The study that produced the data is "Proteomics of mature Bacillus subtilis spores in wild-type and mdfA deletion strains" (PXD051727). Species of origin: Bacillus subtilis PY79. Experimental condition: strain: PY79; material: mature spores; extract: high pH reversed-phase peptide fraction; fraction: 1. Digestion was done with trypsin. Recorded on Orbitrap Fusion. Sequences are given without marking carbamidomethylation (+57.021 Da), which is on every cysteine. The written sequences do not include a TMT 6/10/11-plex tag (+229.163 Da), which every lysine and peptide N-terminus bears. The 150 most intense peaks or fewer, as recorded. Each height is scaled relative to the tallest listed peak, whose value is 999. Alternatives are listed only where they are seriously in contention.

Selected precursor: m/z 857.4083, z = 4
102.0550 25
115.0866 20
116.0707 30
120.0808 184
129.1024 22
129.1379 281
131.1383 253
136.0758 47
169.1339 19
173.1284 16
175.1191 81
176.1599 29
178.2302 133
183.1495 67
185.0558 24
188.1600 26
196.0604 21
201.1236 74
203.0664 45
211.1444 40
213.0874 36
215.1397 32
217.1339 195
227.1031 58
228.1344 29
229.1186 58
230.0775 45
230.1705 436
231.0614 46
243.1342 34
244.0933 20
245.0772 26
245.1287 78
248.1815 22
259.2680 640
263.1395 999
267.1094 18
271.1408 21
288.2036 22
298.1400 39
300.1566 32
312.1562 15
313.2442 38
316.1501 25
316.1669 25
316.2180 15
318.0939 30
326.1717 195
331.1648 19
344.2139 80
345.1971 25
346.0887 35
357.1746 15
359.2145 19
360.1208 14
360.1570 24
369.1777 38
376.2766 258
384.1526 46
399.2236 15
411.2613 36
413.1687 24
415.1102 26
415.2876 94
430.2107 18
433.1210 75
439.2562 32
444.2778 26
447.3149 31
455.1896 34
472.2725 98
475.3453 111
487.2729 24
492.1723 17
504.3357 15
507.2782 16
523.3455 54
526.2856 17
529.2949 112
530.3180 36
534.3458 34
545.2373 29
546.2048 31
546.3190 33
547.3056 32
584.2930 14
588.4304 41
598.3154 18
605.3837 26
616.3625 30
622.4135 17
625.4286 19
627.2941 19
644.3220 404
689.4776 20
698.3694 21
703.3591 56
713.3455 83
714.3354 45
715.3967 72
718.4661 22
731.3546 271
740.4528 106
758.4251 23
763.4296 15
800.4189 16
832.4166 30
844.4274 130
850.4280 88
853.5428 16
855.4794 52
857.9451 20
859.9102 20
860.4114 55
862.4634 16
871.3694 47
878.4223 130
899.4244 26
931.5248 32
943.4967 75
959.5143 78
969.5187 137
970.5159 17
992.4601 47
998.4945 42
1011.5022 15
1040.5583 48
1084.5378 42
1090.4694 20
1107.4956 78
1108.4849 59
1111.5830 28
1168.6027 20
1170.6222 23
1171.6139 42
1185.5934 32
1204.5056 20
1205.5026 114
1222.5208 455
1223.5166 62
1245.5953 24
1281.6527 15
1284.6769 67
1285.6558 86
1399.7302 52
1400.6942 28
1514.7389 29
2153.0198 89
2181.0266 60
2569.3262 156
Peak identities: 263.14 y2 +PF; 344.21 b1 +N; 472.27 b2 +Q; 529.29 b3 +G; 644.32 b4 +N[+0.9840]; 731.35 b5 +S; 878.42 b6 +F; 992.46 b7 +N; 1107.50 b8 +D; 1222.52 b9 +D; 2181.03 b16; 245.13 y2-H2O; 627.29 b4-NH3; 713.35 b5-H2O; 860.41 b6-H2O; 1090.47 b8-NH3; 1204.51 b9-H2O; 1205.50 b9-NH3; 316.22 a1; 444.28 a2; 703.36 a5; 850.43 a6; 298.14 internal-DIS-H2O; 316.15 internal-DIS; 316.17 internal-PFA; 318.09 internal-SDD; 326.17 internal-PID; 346.09 internal-DDD; 360.16 internal-DPF; 430.21 internal-PFAN; 433.12 internal-SDDD; 439.26 internal-PIDI; 492.17 internal-FNDD; 526.29 internal-PIDIS; 530.32 internal-DGK; 545.24 internal-PFAND; 625.43 internal-GKPI; 120.08 imm(F); 230.17 intact tag; 129.14 tag reporter; 131.14 tag reporter; 1223.52 b9 M+1
Peptide call: NQGN[+0.9840]SFNDDPFANDGKPIDISDDDLPF - high, 90%
Modifications: deamidation on N4 | Chemical formula: C144[13C]8H222N34[15N]2O54 | Mass error: +2.9 ppm | Matched intensity: 50% | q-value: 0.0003 | Species: Bacillus subtilis | Observed mass: 3425.604 Da | Stretches of unproven order: P10-K16, P17-L25, P26-F27